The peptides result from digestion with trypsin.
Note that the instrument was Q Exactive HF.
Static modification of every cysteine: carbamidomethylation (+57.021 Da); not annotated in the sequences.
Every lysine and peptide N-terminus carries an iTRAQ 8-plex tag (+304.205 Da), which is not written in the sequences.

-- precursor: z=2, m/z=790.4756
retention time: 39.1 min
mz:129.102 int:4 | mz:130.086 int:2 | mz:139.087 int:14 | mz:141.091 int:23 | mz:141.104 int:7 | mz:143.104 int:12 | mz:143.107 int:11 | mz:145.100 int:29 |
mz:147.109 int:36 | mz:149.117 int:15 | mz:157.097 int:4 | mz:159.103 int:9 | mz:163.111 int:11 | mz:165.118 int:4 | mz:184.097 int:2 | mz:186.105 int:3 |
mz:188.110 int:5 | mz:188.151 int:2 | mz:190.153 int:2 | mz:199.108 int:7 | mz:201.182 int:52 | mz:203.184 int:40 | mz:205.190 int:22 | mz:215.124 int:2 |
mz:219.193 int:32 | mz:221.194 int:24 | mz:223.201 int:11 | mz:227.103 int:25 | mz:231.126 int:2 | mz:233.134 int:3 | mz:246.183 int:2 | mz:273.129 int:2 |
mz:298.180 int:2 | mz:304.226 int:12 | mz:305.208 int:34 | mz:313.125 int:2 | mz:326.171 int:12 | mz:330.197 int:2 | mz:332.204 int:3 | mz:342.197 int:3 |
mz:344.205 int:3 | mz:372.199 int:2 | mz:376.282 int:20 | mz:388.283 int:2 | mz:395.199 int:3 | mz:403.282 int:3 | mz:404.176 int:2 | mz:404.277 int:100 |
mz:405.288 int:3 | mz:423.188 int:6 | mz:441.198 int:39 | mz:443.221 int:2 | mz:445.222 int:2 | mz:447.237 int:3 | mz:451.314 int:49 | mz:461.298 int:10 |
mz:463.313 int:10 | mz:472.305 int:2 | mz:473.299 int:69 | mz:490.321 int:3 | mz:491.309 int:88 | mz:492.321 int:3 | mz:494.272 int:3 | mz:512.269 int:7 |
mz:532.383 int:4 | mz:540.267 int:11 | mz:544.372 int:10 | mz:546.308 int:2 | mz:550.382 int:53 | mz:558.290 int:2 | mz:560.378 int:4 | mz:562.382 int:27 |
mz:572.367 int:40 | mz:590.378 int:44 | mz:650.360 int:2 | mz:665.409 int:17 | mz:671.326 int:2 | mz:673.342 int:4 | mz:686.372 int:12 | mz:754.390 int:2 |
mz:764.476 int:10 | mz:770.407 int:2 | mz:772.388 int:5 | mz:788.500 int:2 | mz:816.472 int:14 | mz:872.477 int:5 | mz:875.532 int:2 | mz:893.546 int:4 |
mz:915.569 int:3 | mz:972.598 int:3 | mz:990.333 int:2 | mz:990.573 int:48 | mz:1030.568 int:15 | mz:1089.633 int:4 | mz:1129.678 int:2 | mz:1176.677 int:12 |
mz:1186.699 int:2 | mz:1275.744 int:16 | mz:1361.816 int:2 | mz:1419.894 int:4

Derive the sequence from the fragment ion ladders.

The neutral mass of the precursor (m/z 790.4756, 2+) is 1578.937 Da.

y series from the C-terminal end, starting value H2O + H+ (19.018):
y1 451.314: +432.296 = K(+304.21)
y2 550.382: +99.068 = V
y3 665.409: +115.027 = D
y4 764.476: +99.067 = V
y6 990.573: +226.097 = perhaps E + P (order unknown)
y7 1089.633: +99.060 = V
y8 1176.677: +87.044 = S
From the last y ion to the intact peptide (MH+): 403.27 = V with the terminal +304.21

The b ladder begins at 1.007 (a proton) and is read from the N-terminus:
b1 404.277: +403.270 = V with the terminal +304.21
b2 491.309: +87.032 = S
b3 590.378: +99.069 = V
b5 816.472: +226.094 = perhaps E + P (order unknown)
b7 1030.568: +214.096 = perhaps D + V (order unknown)
From the last b ion up to MH+ less water: 531.37 = perhaps K(+304.21) + V (order unknown)

These steps get as far as VSV[226.094 Da]VDVK, leaving the gaps open.

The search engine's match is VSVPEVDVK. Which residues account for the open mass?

PE accounts for the 226.094 gap (calc. 226.095).
The peptide's calculated mass is 1578.944 Da.

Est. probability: 99%
Interpreted peaks:
- 199.108: int(PE-CO)
- 227.103: int(PE)
- 305.208: whole tag
- 326.171: int(VPE)
- 376.282: a1
- 404.277: b1
- 441.198: int(PEVD)
- 451.314: y1
- 463.313: a2
- 473.299: b2-H2O
- 491.309: b2
- 550.382: y2
- 562.382: a3
- 572.367: b3-H2O
- 590.378: b3
- 665.409: y3
- 764.476: y4
- 816.472: b5
- 990.573: y6
- 1030.568: b7
- 1089.633: y7
- 1176.677: y8